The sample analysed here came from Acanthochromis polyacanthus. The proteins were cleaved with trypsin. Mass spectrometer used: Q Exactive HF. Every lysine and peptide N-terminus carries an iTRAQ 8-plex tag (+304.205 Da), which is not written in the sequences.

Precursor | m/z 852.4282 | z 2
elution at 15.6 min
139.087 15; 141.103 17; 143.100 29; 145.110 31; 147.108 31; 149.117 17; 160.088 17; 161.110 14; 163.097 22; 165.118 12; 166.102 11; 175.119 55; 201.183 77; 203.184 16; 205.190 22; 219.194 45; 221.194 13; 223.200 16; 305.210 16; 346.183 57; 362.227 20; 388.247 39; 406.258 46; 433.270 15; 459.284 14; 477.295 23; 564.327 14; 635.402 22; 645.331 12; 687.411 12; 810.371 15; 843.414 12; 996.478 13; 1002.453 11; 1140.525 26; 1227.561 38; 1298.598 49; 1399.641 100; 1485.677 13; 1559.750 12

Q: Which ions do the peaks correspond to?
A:
  175.12 y1
  346.18 y3
  810.37 y7
  996.48 y9
  1140.53 y11
  1227.56 y12
  1298.60 y13
  406.26 b1
  477.30 b2
  564.33 b3
  459.28 b2-H2O
  843.41 parent-H2O(2+)
  305.21 tag ion

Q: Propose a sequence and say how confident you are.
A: TASGSSVTSFEGNR
Confidence: 99%

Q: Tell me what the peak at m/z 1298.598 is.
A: The ion y13 accounts for m/z 1298.598: the last 13 residues (ASGSSVTSFEGNR), charge 1+.

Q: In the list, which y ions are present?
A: y1, y3, y7, y9, y11, y12 and y13.

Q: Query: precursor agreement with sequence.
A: The error is -0.6 ppm, given a calculated m/z of 852.4287.

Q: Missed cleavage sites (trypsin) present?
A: Count: 0.